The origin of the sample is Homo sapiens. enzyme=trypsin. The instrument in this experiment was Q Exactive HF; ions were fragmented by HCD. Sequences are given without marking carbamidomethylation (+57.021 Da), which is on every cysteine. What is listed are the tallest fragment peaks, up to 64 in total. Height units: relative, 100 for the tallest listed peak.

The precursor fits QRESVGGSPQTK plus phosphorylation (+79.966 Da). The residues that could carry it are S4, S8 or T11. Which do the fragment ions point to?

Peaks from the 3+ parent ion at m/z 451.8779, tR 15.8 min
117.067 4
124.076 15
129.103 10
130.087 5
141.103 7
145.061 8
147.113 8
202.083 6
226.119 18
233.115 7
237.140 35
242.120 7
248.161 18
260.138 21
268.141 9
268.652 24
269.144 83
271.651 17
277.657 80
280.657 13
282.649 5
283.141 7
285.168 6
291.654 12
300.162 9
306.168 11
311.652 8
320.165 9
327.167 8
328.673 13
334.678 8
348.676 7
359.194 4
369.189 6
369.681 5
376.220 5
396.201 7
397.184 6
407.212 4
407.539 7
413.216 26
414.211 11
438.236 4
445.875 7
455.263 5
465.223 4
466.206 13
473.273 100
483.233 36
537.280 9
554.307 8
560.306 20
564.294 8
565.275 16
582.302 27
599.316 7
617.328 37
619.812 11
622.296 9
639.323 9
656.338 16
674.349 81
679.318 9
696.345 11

The modified site is S4, giving QRES[Phospho]VGGSPQTK. There is a fit between y5 at 560.306, y6 at 617.328 and y7 at 674.349 and S4, and none between y5 at 560.306, y6 at 617.328 and y7 at 674.349 and S8. The assignment to S4 agrees with y4 at 473.273, y6 at 617.328 and y7 at 674.349, while the assignment to T11 does not.

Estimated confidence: firm, 99%
Fragment ions: 473.27 [y4] | 674.35 [y7] | 617.33 [y6] | 483.23 [b4-H3PO4] | 237.14 [y4²⁺] | 582.30 [b5-H3PO4] | 560.31 [y5] | 248.16 [y2] | 226.12 [internal PQ] | 271.65 [y5-H2O²⁺] | 656.34 [y7-H2O] | 328.67 [y7-H2O²⁺] | 280.66 [y5²⁺] | 291.65 [b5-H3PO4²⁺] | 696.35 [b7-H3PO4] | 414.21 [b3] | 129.10 [y1-H2O] | 639.32 [b6-H3PO4] | 320.17 [b6-H3PO4²⁺] | 268.14 [b2-NH3] | 300.16 [y6-H2O²⁺] | 327.17 [internal PQT] | 147.11 [y1] | 145.06 [internal GS] | 564.29 [y11-H3PO4²⁺] | 348.68 [b7-H3PO4²⁺] | 242.12 [b4-H3PO4²⁺] | 445.88 [parent-H2O³⁺] | 599.32 [y6-H2O] | 396.20 [b3-H2O] | 397.18 [b3-NH3] | 285.17 [b2] | 202.08 [internal GGS] | 376.22 [y3] | 455.26 [y4-H2O] | 130.09 [y1-NH3] | 117.07 [internal GS-CO] | 359.19 [y3-NH3]